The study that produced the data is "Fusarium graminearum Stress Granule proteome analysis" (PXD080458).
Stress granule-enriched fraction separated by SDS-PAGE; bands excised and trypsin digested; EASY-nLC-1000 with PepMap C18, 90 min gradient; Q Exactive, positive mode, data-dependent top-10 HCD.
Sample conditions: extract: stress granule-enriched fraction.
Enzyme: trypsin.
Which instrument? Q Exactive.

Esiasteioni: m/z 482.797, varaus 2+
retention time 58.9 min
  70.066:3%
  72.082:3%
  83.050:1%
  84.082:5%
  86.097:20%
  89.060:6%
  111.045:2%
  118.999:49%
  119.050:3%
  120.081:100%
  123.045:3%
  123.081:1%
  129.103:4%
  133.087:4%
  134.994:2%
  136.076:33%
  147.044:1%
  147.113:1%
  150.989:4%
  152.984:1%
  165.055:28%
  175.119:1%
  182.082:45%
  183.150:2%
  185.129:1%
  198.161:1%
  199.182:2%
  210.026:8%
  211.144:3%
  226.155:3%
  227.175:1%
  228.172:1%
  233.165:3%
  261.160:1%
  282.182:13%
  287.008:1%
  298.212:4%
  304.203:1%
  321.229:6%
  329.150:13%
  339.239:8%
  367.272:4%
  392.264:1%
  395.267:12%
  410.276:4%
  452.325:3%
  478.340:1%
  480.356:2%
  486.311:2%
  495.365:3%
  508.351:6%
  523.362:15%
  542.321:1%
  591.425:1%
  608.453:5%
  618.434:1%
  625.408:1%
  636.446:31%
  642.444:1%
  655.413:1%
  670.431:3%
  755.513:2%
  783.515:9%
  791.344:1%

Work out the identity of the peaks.
182.082 is y1+ +Y, 329.150 is y2+ +F, 226.155 is b2+ +KP, 339.239 is b3+ +L, 410.276 is b4+ +A, 523.362 is b5+ +L, 636.446 is b6+ +L, 783.515 is b7+ +F, 392.264 is b7++, 321.229 is b3-H2O+, 618.434 is b6-H2O+, 198.161 is a2+, 495.365 is a5+, 608.453 is a6+, 183.150 is internal PL-CO, 185.129 is internal LA, 199.182 is internal LL-CO, 211.144 is internal PL, 227.175 is internal LL, 233.165 is internal LF-CO, 261.160 is internal LF, 282.182 is internal PLA, 298.212 is internal LAL, 395.267 is internal PLAL, 508.351 is internal PLALL, 70.066 is immonium P, 84.082 is immonium K-NH3, 86.097 is immonium L/I, 120.081 is immonium F, 136.076 is immonium Y

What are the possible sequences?
#1 KPLALLFY (firm)

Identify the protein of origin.
SH3 domain-containing protein (FUG_LOCUS251754, A0A4E9DXY8, Gibberella zeae), residues 1072 to 1079 (shared; other genes: 1).

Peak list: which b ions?
b2, b3, b4, b5, b6 and b7.

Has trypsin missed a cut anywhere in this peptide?
There are none.